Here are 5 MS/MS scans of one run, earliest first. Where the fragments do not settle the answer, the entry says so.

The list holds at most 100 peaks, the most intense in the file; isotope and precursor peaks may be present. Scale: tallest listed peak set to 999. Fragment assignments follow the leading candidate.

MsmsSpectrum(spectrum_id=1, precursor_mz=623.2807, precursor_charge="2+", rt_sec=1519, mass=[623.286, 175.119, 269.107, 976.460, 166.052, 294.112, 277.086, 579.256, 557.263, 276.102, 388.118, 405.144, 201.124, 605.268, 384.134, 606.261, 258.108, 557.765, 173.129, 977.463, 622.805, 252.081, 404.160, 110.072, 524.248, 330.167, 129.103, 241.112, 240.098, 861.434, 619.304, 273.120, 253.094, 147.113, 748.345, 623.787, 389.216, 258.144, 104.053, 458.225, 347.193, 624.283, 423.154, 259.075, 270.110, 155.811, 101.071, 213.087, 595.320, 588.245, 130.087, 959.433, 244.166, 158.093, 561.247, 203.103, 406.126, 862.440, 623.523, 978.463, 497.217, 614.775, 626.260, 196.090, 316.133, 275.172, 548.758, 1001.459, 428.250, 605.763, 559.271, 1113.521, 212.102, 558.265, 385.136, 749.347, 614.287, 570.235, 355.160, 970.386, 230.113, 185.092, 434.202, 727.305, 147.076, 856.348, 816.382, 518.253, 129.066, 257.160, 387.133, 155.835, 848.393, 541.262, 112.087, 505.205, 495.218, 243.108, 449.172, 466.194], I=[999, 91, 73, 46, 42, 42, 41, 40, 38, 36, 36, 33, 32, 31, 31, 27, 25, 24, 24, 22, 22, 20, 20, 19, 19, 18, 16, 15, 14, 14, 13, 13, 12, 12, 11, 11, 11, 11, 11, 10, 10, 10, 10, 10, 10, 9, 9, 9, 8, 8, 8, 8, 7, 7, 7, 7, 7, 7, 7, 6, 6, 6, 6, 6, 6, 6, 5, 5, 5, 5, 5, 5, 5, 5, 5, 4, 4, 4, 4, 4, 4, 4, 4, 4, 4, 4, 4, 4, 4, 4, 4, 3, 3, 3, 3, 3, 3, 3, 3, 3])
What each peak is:
Q immonium 101.071
M immonium 104.053
H immonium 110.072
y1-H2O 129.103
y1-NH3 130.087
y1 147.113
a2 241.112
y2-H2O 257.160
y2-NH3 258.144
b2 269.107
b2 M+1 270.110
y2 275.172
b3 384.134
b3 M+1 385.136
y3 389.216
HDIE internal 495.218
b4 497.217
y4 518.253
y9-NH3++ 548.758
y9++ 557.263
y9++ M+1 557.765
y9++ M+2 558.265
y5 619.304
b5 626.260
b6 727.305
y6 748.345
y6 M+1 749.347
b7 856.348
y7 861.434
y7 M+1 862.440
y8-NH3 959.433
b8 970.386
y8 976.460
y8 M+1 977.463
y8 M+2 978.463
y9 1113.521
Sequence: MHDIETENQK picked at isotope +1 (90%)

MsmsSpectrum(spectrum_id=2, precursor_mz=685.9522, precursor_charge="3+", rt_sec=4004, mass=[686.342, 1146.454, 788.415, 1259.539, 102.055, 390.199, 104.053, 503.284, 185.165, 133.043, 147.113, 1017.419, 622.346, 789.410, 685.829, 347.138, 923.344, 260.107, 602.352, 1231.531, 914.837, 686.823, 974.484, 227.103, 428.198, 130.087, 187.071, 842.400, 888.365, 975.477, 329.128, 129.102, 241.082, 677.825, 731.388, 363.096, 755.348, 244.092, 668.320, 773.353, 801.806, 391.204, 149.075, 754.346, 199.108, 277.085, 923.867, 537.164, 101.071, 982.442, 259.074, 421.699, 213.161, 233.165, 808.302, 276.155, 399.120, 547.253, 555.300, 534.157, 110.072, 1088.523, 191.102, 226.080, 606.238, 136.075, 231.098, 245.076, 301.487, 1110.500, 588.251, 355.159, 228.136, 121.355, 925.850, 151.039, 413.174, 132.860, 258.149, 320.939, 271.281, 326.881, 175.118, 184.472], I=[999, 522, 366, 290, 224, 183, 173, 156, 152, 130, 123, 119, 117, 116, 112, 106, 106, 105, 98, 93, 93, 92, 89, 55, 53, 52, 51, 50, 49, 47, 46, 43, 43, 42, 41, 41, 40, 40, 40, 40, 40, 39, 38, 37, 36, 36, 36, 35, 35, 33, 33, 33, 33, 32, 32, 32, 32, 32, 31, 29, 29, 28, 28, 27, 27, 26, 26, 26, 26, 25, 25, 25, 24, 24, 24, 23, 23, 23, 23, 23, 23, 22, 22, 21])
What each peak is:
Q immonium 101.071
E immonium 102.055
M immonium 104.053
y1-H2O 129.102
y1-NH3 130.087
C(cam) immonium 133.043
y1 147.113
GEG internal 244.092
y2-H2O 258.149
b2 260.107
y2 276.155
b3-H2O 329.128
b3 347.138
C(cam)SD internal 363.096
y3 390.199
y3 M+1 391.204
b4-H2O 428.198
y4 503.284
y5 602.352
b5 606.238
y6 731.388
y7 788.415
b7 808.302
y9 974.484
y10 1088.523
y11-NH3 1231.531
Sequence: MQSVC(cam)SDC(cam)NGEGEVINEK (99%)

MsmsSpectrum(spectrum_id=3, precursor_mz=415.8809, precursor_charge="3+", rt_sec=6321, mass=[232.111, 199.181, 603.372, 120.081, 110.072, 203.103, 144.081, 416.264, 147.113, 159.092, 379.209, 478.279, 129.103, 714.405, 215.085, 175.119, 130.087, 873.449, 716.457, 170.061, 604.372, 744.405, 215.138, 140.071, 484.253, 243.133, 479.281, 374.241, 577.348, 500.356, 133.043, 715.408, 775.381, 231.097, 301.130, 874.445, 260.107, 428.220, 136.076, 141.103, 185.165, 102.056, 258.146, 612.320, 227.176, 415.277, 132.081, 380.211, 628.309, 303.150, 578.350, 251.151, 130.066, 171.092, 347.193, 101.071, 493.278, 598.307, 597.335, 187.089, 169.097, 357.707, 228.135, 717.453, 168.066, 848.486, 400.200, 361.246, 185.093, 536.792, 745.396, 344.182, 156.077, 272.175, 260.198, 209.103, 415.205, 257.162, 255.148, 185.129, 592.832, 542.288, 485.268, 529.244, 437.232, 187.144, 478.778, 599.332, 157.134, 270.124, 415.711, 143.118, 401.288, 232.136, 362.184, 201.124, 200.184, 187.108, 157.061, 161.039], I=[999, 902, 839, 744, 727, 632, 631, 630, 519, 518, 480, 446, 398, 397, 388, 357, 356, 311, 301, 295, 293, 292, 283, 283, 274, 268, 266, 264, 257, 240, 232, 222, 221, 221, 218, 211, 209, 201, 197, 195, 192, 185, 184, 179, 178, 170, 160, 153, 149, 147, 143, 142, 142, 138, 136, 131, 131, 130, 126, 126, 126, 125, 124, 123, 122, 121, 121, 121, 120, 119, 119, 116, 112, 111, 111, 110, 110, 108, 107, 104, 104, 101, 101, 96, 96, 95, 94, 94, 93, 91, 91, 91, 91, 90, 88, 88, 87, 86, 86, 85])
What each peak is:
E immonium 102.056
H immonium 110.072
F immonium 120.081
y1-H2O 129.103
y1-NH3 130.087
a1 133.043
y1 147.113
a2 232.111
y2-H2O 258.146
b2 260.107
y3 347.193
y7-H2O++ 428.220
y7++ 437.232
y4 484.253
y5 597.335
y6 744.405
y7 873.449
y7 M+1 874.445
Sequence: C(cam)VIEFLHAEK (99%)

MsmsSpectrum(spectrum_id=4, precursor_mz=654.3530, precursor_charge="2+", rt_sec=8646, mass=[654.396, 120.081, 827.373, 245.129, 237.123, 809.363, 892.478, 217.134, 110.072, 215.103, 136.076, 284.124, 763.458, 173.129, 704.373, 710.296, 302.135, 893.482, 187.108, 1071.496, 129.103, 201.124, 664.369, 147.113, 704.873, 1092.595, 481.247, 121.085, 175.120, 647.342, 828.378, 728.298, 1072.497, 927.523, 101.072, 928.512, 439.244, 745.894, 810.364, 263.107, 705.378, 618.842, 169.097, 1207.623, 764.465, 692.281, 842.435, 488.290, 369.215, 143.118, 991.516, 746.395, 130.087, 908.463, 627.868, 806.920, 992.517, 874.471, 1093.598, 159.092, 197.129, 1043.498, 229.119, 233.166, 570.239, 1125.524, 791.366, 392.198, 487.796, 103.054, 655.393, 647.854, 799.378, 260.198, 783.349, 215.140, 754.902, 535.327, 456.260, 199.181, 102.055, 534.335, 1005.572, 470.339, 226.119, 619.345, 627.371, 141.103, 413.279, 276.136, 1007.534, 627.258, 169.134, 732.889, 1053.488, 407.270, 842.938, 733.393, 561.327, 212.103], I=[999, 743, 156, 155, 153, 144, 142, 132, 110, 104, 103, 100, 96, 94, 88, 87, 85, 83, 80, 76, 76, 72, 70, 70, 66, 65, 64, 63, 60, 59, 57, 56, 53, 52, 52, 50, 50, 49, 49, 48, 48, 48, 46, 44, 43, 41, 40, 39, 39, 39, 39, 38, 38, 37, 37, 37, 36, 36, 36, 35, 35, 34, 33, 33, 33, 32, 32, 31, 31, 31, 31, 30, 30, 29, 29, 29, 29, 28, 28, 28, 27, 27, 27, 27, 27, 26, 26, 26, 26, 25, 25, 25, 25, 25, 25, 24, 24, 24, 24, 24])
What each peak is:
Q immonium 101.072
E immonium 102.055
F immonium 120.081
F immonium M+1 121.085
y1-H2O 129.103
y1-NH3 130.087
y1 147.113
a2 187.108
b2 215.103
y2 260.198
b3-H2O 284.124
b3 302.135
y3 407.270
y4 535.327
y5-NH3 647.342
y5 664.369
y7-H2O 874.471
y7 892.478
y7 M+1 893.482
y8 1005.572
y9 1092.595
y9 M+1 1093.598
y10 1207.623
Sequence: VDSIEVEQFLK picked at isotope +1 (99%)

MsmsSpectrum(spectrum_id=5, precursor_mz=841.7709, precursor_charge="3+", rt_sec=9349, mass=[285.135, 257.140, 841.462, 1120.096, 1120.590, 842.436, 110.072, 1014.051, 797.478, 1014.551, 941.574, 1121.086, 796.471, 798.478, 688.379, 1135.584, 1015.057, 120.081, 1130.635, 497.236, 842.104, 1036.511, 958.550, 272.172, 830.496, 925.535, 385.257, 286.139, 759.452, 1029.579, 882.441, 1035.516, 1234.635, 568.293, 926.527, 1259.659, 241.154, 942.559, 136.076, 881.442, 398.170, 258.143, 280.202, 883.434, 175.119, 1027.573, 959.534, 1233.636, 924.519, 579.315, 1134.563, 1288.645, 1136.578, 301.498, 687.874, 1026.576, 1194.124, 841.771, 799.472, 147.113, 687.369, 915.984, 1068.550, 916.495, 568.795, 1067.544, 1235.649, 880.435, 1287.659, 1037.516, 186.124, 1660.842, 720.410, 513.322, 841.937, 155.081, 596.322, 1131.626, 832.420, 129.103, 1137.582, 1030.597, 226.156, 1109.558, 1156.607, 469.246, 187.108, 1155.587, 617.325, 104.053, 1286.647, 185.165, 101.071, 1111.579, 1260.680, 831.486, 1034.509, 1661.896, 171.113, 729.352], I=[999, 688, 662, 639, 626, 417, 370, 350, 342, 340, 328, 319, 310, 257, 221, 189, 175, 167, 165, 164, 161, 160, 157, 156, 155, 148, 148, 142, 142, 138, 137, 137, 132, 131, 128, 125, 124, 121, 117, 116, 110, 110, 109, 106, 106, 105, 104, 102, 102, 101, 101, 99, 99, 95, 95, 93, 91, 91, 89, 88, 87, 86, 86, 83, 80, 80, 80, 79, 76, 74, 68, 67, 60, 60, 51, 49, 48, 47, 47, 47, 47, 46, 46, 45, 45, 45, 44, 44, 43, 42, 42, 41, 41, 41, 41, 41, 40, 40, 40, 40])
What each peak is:
Q immonium 101.071
H immonium 110.072
F immonium 120.081
GL internal 171.113
y1 175.119
a2 257.140
GLS internal 258.143
y2 272.172
b2 285.135
b2 M+1 286.139
y3 385.257
PDPVGL internal 579.315
y6 759.452
y7 830.496
p+++ 841.771
p+++ M+1 842.104
p+++ M+2 842.436
y16++ 915.984
y8 958.550
y18++ 1014.051
y18++ M+1 1014.551
y18++ M+2 1015.057
y9 1029.579
y20++ 1120.096
y20++ M+1 1120.590
y20++ M+2 1121.086
y10 1130.635
Sequence: HFPDPVGLSEK(cam)ETAQAFVQLPR (65%) or HFPDPVGLSE(cam)KETAQAFVQLPR (5%)
The fragments leave the site open.

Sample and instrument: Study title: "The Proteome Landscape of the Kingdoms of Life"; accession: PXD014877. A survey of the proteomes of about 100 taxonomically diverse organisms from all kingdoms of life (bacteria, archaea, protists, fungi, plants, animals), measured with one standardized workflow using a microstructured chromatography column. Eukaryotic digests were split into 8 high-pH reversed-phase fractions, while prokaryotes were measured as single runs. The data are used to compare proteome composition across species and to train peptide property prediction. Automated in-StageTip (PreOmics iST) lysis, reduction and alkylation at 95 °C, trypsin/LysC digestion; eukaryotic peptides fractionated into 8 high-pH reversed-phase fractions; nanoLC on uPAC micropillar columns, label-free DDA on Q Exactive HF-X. Cleavage enzyme: trypsin. Frag. method: HCD.